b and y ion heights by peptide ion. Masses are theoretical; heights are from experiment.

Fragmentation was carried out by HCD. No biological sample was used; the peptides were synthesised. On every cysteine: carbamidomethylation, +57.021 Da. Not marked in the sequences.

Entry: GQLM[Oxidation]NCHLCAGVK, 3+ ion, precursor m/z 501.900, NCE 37
147.113=85 y1
186.087=100 b2
246.181=16 y2
267.639=1 y5++
299.171=9 b3
303.203=30 y3
324.181=2 y6++
374.240=30 y4
392.710=22 y7++
429.173=2 b7++
446.207=2 b4
472.726=25 y8++
529.747=27 y9++
534.270=65 y5
560.250=1 b5
603.265=24 y10++
647.354=61 y6
659.807=6 y11++
784.413=39 y7
944.444=15 y8
1058.487=16 y9

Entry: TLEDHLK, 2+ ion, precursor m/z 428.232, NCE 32
147.113=8 y1
215.139=24 b2
260.197=11 y2
377.708=12 y6++
397.256=30 y3
512.283=20 y4
596.267=3 b5
641.325=100 y5
709.352=1 b6
754.409=24 y6

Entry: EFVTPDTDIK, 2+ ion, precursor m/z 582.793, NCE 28
147.113=4 y1
260.197=12 y2
277.118=28 b2
344.679=13 y6++
375.224=2 y3
376.187=6 b3
395.203=10 y7++
476.271=9 y4
477.234=3 b4
574.287=2 b5
591.298=4 y5
688.351=100 y6
789.399=52 y7
888.467=30 y8
1035.536=1 y9

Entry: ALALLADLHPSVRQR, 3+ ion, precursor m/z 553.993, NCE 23
175.119=1 y1
185.128=28 b2
256.166=29 b3
303.178=1 y2
369.250=22 b4
371.720=6 y6++
440.249=7 y7++
482.334=11 b5
496.791=11 y8++
589.823=95 y10++
646.365=96 y11++
668.398=2 b7
702.907=46 y12++
738.426=100 y13++
742.432=1 y6
781.482=1 b8
794.968=1 y14++
918.541=2 b9